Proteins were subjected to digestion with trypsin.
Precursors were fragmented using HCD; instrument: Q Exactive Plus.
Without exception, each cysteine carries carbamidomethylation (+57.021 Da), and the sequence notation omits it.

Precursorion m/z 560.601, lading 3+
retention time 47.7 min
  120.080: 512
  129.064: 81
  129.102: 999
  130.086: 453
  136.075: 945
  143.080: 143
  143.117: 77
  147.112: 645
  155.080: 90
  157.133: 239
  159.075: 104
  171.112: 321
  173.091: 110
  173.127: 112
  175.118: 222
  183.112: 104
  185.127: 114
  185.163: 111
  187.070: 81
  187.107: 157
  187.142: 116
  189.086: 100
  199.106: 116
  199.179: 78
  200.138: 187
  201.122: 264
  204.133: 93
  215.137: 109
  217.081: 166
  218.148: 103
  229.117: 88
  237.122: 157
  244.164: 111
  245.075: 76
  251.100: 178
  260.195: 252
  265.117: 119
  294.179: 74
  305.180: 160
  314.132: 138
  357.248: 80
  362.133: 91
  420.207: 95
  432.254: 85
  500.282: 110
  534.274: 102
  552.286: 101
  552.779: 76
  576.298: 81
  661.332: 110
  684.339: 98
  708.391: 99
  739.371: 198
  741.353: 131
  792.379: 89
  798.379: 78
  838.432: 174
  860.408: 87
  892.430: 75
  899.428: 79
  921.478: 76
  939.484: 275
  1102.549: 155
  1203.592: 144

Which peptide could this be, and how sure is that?
PTDYTYTVYRDGTK
Assignment confidence: 99%

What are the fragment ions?
129.102 y1-H2O, 130.086 y1-NH3, 136.075 imm(Y), 147.112 y1, 171.112 a2, 199.106 b2, 305.180 y3, 314.132 b3, 420.207 y4, 739.371 y6, 838.432 y7, 921.478 y8-H2O, 939.484 y8, 1102.549 y9, 1203.592 y10